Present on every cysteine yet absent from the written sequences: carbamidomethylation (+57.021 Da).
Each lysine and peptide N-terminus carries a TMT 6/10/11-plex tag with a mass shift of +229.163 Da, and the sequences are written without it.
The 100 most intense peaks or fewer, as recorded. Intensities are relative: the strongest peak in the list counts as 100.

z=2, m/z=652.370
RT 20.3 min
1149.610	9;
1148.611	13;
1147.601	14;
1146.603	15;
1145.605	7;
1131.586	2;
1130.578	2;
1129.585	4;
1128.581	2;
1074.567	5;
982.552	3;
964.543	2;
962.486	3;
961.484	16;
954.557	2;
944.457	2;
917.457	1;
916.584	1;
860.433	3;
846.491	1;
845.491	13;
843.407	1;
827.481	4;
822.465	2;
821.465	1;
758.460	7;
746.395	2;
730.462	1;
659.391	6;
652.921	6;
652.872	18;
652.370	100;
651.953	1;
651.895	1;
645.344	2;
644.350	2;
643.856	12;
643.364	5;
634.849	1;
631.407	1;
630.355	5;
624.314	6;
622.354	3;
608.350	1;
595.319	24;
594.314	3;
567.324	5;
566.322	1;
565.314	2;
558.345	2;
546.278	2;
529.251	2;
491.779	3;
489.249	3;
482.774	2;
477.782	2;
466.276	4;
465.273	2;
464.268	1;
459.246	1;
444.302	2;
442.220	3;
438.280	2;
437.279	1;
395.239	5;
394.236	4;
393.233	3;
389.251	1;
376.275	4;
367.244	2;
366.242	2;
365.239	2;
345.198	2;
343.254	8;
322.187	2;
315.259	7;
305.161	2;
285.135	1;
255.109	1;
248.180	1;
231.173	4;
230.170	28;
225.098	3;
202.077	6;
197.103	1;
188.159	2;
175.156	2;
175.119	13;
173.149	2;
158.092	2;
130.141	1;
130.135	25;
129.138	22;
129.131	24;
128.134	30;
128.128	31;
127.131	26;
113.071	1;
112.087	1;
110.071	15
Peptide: ITNTVSHFR, 0.99
Mods: only the fixed ones
Theoretical neutral mass: 1302.7247 Da
Explained intensity: 71%
Cleavages seen: 8 of 8
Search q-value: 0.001
Observed mass: 1302.725 Da
Order not fixed by the main ion series: none
Annotated peaks:
prec²⁺ 652.370
tag reporter 128.128
tag reporter 128.134
whole tag 230.170
tag reporter 127.131
tag reporter 130.135
tag reporter 129.131
tag reporter 129.138
prec²⁺ isotope 652.872
y8 961.484
immonium H 110.071
b6 845.491
y1 175.119
prec-NH3²⁺ 643.856
b1 343.254
a1 315.259
b5 758.460
b4 659.391
prec-H2O²⁺ 643.364
b6-H2O 827.481
whole tag isotope 231.173
y7 860.433
b7 982.552
int(SH) 225.098
b7²⁺ 491.779
y3-NH3 442.220
y8 isotope 962.486
b3 558.345
y4-NH3 529.251
b2 444.302
y2 322.187
b8²⁺ 565.314
b7-H2O²⁺ 482.774
y6 746.395
y1-NH3 158.092
y2-NH3 305.161
y4 546.278
y5 645.344
y8-NH3 944.457
a7 954.557
b7-H2O 964.543
b6 isotope 846.491
y3 459.246
tag reporter 130.141
a5 730.462
int(SH-CO) 197.103
immonium R-NH3 112.087
int(HF) 285.135
y7-NH3 843.407

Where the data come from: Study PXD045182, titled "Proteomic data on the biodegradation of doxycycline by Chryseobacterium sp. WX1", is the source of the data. Origin (species): Chryseobacterium sp. P567. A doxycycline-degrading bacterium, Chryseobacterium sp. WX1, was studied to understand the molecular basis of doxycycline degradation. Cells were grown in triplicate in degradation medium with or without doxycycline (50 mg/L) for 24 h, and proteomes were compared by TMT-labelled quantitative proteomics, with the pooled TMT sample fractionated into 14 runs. Conditions of this sample: strain: WX1; material: cells; time: 24 h; medium: doxycycline degradation medium. Enzymatic digestion was performed using trypsin. The spectra come from Orbitrap Exploris 480, and fragmentation was by HCD.